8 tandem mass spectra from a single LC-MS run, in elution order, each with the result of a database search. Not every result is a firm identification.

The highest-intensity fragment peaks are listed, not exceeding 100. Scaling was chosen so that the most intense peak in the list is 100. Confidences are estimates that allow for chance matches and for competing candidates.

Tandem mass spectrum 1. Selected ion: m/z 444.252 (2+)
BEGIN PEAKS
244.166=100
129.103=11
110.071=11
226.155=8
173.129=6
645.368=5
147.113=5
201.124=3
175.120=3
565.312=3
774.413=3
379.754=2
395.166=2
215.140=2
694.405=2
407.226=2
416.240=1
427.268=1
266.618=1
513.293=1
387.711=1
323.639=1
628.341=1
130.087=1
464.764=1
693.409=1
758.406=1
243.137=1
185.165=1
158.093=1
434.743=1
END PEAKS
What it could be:
1. LENVEKR: possible, 45%
2. IENVEKR: possible, 45%
Peaks accounted for, taking the likeliest candidate: {"645.368": "y5", "175.120": "y1", "774.413": "y6", "215.140": "a2", "387.711": "y6(2+)", "628.341": "y5-17", "243.137": "b2", "158.093": "y1-17"}

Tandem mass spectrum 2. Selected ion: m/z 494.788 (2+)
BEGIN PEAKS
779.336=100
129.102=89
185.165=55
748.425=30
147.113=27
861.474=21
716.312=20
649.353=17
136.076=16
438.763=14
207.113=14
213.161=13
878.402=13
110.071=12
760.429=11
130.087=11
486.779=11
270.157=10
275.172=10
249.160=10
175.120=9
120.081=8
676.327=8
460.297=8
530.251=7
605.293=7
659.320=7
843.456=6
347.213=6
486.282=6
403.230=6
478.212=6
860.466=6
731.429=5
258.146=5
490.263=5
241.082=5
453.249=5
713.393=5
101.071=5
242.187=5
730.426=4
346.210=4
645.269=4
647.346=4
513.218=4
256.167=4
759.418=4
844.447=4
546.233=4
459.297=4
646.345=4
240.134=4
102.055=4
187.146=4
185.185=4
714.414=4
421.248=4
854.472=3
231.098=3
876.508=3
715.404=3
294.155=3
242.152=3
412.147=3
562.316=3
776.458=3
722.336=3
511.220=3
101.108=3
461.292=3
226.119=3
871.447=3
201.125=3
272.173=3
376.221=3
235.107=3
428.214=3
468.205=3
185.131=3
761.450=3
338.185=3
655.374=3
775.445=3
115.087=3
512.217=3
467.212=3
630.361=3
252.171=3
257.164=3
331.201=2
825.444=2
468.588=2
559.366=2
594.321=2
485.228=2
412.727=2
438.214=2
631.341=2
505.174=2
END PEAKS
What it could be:
1. KTIEELQK: probable, 90%
Theoretical neutral mass: 987.5601 Da
Peaks accounted for: {"129.102": "y1-18", "147.113": "y1", "130.087": "y1-17", "275.172": "y2", "843.456": "y7-17", "486.282": "p-17(2+)", "860.466": "y7", "258.146": "y2-17", "101.071": "immonium Q", "759.418": "y6", "646.345": "y5", "102.055": "immonium E", "714.414": "b6", "101.108": "a1", "257.164": "y2-18", "825.444": "b7-17", "412.727": "b7-18(2+)"}

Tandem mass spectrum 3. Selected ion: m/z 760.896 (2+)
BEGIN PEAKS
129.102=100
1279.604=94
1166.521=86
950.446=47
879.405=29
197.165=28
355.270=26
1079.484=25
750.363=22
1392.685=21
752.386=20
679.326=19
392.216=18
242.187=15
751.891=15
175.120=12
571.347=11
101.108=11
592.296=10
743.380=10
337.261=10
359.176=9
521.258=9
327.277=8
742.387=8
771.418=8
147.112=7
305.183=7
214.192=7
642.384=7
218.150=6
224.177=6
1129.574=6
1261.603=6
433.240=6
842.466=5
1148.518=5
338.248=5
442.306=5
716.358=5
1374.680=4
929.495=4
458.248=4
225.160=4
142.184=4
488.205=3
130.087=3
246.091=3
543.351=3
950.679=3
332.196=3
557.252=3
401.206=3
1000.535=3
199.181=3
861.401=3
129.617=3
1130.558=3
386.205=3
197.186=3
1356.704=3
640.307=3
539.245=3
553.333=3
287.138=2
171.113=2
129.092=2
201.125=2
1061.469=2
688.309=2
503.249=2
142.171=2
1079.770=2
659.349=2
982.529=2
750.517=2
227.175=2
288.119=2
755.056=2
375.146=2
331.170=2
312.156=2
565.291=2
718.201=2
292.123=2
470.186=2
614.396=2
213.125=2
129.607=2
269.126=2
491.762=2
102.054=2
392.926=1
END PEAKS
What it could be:
1. KIISEAEASAESSAK: confident, 99%
Theoretical neutral mass: 1519.7730 Da
Peaks accounted for: {"129.102": "y1-18", "1279.604": "y13", "1166.521": "y12", "950.446": "y10", "879.405": "y9", "355.270": "b3", "1079.484": "y11", "750.363": "y8", "1392.685": "y14", "752.386": "p-17(2+)", "679.326": "y7", "392.216": "y4", "242.187": "b2", "751.891": "p-18(2+)", "571.347": "b5", "101.108": "a1", "592.296": "y6", "337.261": "b3-18", "521.258": "y5", "327.277": "a3", "771.418": "b7", "147.112": "y1", "305.183": "y3", "214.192": "a2", "642.384": "b6", "218.150": "y2", "224.177": "b2-18", "1129.574": "b11", "1261.603": "y13-18", "842.466": "b8", "1148.518": "y12-18", "338.248": "b3-17", "442.306": "b4", "1374.680": "b14", "929.495": "b9", "225.160": "b2-17", "130.087": "y1-17", "543.351": "a5", "401.206": "int(ISEA)", "1000.535": "b10", "199.181": "int(II-28)", "861.401": "y9-18", "640.307": "y13(2+)", "553.333": "b5-18", "201.125": "y2-17", "1061.469": "y11-18", "503.249": "y5-18", "982.529": "b10-18", "227.175": "int(II)", "288.119": "int(SEA)", "565.291": "b11(2+)", "491.762": "b10-18(2+)", "102.054": "immonium E"}

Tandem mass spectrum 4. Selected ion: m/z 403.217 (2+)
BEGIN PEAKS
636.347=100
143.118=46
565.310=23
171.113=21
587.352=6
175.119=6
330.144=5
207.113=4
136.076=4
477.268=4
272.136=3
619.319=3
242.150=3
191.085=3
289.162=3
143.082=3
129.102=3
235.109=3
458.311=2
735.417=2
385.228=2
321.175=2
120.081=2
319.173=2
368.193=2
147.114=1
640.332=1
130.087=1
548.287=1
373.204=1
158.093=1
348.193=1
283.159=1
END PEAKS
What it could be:
1. SMEVIAR: probable, 90%
Theoretical neutral mass: 804.4164 Da
Peaks accounted for: {"587.352": "y5", "175.119": "y1", "191.085": "a2", "458.311": "y4", "158.093": "y1-17"}

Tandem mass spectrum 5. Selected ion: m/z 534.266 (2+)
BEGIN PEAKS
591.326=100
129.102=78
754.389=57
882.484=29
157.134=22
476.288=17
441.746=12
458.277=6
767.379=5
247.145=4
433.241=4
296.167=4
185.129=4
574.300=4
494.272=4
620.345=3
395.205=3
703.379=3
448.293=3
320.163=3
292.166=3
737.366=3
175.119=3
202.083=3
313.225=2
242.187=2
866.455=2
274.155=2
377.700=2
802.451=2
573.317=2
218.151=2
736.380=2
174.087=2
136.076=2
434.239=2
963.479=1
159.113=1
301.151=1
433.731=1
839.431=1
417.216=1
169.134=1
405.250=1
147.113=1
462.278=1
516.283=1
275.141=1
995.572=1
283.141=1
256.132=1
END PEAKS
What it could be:
1. NSVM(ox)SAMLAK: probable, 90%
Theoretical neutral mass: 1066.5151 Da
Peaks accounted for: {"129.102": "y1-18", "767.379": "y7", "620.345": "y6", "703.379": "y7-64", "202.083": "b2", "866.455": "y8", "802.451": "y8-64", "218.151": "y2", "174.087": "a2", "301.151": "b3", "433.731": "y8(2+)", "147.113": "y1", "462.278": "y4", "516.283": "y5-17", "283.141": "b3-18"}
Likely co-fragmented peptide: AIKYPVGYR (2+), giving y1 175.119, b2 185.129, b3 313.225, y3 395.205, b4 476.288, y4 494.272, y5 591.326, y6 754.389, y7 882.484, y8 995.572

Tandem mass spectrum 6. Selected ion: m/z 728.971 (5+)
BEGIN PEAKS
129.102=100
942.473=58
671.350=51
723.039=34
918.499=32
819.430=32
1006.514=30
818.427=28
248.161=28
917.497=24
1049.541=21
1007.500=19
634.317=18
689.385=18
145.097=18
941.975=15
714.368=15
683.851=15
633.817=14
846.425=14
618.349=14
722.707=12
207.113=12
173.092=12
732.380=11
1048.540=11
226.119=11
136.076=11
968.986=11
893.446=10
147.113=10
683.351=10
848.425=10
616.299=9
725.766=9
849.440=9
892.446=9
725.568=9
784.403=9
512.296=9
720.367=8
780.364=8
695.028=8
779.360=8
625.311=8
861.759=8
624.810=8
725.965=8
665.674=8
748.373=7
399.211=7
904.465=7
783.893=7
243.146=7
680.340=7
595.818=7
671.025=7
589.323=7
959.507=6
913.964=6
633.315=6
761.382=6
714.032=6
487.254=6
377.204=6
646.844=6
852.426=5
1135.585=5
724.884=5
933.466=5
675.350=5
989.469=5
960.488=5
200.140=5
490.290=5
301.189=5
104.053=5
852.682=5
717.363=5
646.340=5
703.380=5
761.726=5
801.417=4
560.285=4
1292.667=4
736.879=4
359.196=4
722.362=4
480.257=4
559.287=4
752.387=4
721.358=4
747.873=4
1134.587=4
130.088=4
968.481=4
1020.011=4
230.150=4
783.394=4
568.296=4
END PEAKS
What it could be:
1. SFGQYKYDHEGVKGEKTTLIEDGVLNGYLHSR: probable, 90%
Theoretical neutral mass: 3639.7958 Da
Peaks accounted for: {"942.473": "y8-17", "714.368": "y6-18", "846.425": "y7", "207.113": "a2", "732.380": "y6", "136.076": "immonium Y", "725.766": "p-17(5+) isotope", "725.568": "p-17(5+)", "512.296": "y4", "861.759": "b23(3+)", "725.965": "p-17(5+) 2nd isotope", "399.211": "y3", "680.340": "y12(2+)", "959.507": "y8", "761.382": "b20(3+)", "736.879": "y13(2+)", "480.257": "y8(2+)"}
Likely co-fragmented peptide: TAKGEEYLNKMVEAGALETK (3+), giving y1 147.113, b2 173.092, y2 248.161, b3 301.189, y3 377.204, b5 487.254, y4 490.290, b6 616.299, y6 618.349, y7 689.385, b7 779.360, y8 818.427, b8 892.446, y9 917.497, y10 1048.540, b10 1134.587

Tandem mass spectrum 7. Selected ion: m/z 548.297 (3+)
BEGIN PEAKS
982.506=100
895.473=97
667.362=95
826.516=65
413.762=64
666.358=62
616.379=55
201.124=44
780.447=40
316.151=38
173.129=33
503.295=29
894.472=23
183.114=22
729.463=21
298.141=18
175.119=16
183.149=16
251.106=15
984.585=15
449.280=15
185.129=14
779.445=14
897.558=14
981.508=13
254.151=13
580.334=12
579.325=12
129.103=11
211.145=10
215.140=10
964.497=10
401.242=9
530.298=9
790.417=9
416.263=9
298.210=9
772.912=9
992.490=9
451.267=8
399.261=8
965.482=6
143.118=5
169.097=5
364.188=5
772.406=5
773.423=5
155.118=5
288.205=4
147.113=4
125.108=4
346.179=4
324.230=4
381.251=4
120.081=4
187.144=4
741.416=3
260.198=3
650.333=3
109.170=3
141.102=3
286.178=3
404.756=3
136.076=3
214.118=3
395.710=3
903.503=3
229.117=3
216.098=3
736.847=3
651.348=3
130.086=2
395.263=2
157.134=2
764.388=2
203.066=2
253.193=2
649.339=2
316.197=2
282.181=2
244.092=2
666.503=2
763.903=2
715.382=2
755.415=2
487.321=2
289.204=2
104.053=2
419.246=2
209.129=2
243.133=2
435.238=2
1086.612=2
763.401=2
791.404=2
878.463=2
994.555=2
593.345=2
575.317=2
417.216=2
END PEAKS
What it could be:
1. VNEDVDKNLENILK: possible, 60%
2. VNEDVDKNLENIIK: unlikely, 30%
Peaks accounted for, taking the likeliest candidate: {"729.463": "y6", "129.103": "y1-18", "772.912": "y13(2+) isotope", "772.406": "y13(2+)", "147.113": "y1", "187.144": "y3(2+)", "260.198": "y2", "214.118": "b2", "130.086": "y1-17", "763.903": "y13-17(2+)", "715.382": "y12(2+)", "487.321": "y4", "1086.612": "y9", "763.401": "y13-18(2+)", "593.345": "y10(2+)"}
Likely co-fragmented peptide: LSDISQYLR (2+), giving y1 175.119, b2 201.124, y2 288.205, b3 316.151, y3 451.267, y4 579.325, y5 666.358, y6 779.445, y7 894.472, y8 981.508

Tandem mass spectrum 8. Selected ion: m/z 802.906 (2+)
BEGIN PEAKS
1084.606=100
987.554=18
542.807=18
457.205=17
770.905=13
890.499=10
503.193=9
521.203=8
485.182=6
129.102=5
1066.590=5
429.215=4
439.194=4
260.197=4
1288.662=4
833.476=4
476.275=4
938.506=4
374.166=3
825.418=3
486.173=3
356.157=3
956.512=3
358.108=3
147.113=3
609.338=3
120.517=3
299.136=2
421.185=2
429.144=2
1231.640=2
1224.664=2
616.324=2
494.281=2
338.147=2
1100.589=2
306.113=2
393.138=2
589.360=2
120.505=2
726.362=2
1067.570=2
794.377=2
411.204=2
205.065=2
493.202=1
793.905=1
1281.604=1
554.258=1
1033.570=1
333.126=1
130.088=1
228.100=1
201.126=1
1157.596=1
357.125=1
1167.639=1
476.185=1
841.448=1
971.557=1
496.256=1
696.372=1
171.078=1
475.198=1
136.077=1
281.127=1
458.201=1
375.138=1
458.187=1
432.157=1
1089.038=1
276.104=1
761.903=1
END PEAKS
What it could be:
1. AGSTGM(ox)PPGPFLSELK: confident, 99%
Theoretical neutral mass: 1603.7916 Da
Peaks accounted for: {"1084.606": "y10", "987.554": "y9", "542.807": "y10(2+)", "457.205": "b6-64", "770.905": "p-64(2+)", "890.499": "y8", "503.193": "b6-18", "521.203": "b6", "129.102": "y1-18", "1066.590": "y10-18", "260.197": "y2", "1288.662": "y12", "833.476": "y7", "476.275": "y4", "374.166": "b5", "356.157": "b5-18", "147.113": "y1", "609.338": "int(PPGPFL)", "299.136": "b4-18", "1231.640": "y11", "1224.664": "y12-64", "616.324": "y11(2+)", "494.281": "y9(2+)", "306.113": "int(TGM(ox))", "589.360": "y5", "1067.570": "y10-17", "205.065": "int(GM(ox))", "793.905": "p-18(2+)", "554.258": "b7-64", "130.088": "y1-17", "201.126": "int(LS)", "1167.639": "y11-64", "496.256": "int(PPGPF)"}

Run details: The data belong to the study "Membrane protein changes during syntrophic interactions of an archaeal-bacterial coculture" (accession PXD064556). Species listed for the study: Nitratidesulfovibrio vulgaris str. Hildenborough and Methanococcus maripaludis S2. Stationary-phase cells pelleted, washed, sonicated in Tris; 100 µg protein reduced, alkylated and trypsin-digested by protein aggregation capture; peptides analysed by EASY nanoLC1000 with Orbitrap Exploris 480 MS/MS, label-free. Conditions of this sample: treatment: monoculture; material: whole cells; medium: CCMA medium, anaerobic, 37 °C; time: stationary phase. Enzyme: trypsin. Fragmentation: HCD; instrument: Orbitrap Exploris 480.